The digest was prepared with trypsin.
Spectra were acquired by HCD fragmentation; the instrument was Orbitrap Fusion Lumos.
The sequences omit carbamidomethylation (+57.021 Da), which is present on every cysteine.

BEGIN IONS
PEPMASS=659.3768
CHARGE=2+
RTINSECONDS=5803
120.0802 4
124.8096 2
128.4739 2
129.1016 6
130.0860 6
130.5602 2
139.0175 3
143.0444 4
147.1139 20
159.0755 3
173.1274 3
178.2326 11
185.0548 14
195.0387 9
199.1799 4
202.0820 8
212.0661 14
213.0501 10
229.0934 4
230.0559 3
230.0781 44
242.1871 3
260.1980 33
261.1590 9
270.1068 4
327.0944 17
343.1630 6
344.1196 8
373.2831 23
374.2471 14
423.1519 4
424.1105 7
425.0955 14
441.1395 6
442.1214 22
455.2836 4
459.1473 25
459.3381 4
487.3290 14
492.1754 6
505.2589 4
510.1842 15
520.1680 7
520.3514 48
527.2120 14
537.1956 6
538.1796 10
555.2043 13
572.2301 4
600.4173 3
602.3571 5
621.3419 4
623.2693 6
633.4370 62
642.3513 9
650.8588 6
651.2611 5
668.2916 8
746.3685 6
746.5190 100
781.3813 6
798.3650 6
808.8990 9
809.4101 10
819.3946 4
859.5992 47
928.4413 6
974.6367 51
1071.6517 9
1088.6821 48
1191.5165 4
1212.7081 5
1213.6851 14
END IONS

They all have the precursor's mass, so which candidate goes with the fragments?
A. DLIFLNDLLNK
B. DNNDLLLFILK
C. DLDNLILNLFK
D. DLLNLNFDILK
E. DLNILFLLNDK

Select B (DNNDLLLFILK).

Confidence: confident, 99%
Ion assignments: y1 +K 147.1139, y2 +L 260.1980, y3 +I 373.2831, y4 +F 520.3514, y5 +L 633.4370, y6 +L 746.5190, y7 +L 859.5992, y8 +D 974.6367, y9 +N 1088.6821, b2 +DN 230.0781, b3 +N 344.1196, b4 +D 459.1473, b5 +L 572.2301, y1-H2O 129.1016, y1-NH3 130.0860, y2-H2O 242.1871, y9-NH3 1071.6517, b2-H2O 212.0661, b2-NH3 213.0501, b3-NH3 327.0944, b4-H2O 441.1395, b4-NH3 442.1214, b5-NH3 555.2043, b6-NH3 668.2916, b7-NH3 781.3813, b8-NH3 928.4413, a2 202.0820, p-NH3++ 650.8588, int NN 229.0934, int LF 261.1590, int NDL 343.1630, int LLF 374.2471, int LLLF 487.3290, F immonium 120.0802